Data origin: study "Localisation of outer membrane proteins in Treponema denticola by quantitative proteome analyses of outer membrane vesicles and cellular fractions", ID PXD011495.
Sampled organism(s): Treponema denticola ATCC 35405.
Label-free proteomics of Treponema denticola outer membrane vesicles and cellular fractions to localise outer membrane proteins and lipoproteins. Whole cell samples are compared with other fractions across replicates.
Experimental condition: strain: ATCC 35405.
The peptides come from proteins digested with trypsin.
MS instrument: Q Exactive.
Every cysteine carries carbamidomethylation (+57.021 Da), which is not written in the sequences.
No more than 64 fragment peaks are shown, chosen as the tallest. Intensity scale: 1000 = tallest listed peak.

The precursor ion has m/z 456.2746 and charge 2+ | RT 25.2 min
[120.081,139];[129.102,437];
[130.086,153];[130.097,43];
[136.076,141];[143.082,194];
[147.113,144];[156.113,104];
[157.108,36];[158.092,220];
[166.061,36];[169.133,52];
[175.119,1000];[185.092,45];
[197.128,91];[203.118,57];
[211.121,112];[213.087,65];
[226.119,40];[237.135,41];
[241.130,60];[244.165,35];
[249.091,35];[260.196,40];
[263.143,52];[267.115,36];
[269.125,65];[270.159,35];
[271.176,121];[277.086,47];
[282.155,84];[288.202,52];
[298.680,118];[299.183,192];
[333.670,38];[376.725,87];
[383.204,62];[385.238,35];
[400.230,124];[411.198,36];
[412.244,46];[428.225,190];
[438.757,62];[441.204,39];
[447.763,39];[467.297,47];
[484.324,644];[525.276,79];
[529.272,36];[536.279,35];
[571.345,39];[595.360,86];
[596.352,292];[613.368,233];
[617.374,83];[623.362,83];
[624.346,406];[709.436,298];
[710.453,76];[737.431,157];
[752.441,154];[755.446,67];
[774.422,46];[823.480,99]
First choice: AAREPVLR
Confidence: firm
Close rivals: none close
Modifications: none
Molecular formula: C39H70N14O11
Precursor error: -0.2 ppm
Bonds covered: 6 of 7
Observed mass: 910.535 Da
Identified fragments: 175.119 -> y1; 484.324 -> y4; 624.346 -> b6; 709.436 -> a7; 596.352 -> a6; 613.368 -> y5; 158.092 -> y1-17; 143.082 -> b2; 299.183 -> b3; 428.225 -> b4; 737.431 -> b7; 752.441 -> y6-17; 400.230 -> a4; 271.176 -> y2-17; 823.480 -> y7-17; 197.128 -> PV internal; 376.725 -> y6-17^2; 595.360 -> y5-18; 282.155 -> b3-17; 525.276 -> b5; 383.204 -> REP internal; 288.202 -> y2; 263.143 -> b5^2; 169.133 -> PV-28 internal; 467.297 -> y4-17; 412.244 -> y7-17^2; 447.763 -> parent-17^2; 411.198 -> b4-17; 157.108 -> y1-18; 385.238 -> y6^2